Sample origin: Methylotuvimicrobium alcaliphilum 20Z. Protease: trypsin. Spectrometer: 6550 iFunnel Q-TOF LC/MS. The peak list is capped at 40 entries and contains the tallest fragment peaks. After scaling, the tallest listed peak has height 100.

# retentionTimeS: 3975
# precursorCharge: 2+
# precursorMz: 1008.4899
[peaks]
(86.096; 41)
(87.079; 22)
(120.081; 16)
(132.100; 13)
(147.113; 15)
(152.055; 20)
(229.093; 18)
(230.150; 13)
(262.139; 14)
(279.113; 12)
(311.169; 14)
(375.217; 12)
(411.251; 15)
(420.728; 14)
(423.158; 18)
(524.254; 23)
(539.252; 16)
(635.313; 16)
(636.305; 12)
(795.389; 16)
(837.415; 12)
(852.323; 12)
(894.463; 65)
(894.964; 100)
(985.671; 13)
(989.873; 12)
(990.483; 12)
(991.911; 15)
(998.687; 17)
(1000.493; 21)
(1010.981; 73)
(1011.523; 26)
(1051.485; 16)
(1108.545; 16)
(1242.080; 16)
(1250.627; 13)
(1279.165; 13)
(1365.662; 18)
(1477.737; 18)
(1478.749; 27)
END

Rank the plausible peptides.
NNPGGVLNAAVDVSDAFLDK (prob. 90%)

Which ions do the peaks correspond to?
y1 at 147.113, y2 at 262.139, y3 at 375.217, y7 at 795.389, y8 at 894.463, y10 at 1108.545, y12 at 1250.627, y14 at 1477.737, b2 at 229.093, b6 at 539.252, b9 at 837.415, b5-NH3 at 423.158, b7-NH3 at 635.313, b11-NH3 at 990.483, internal PGGV at 311.169, L/I immonium at 86.096, F immonium at 120.081, y14 M+1 at 1478.749

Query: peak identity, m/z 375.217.
The peak at m/z 375.217 is assigned to y3, which represents the last 3 residues (LDK), charge 1+.

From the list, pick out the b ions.
b2, b6 and b9.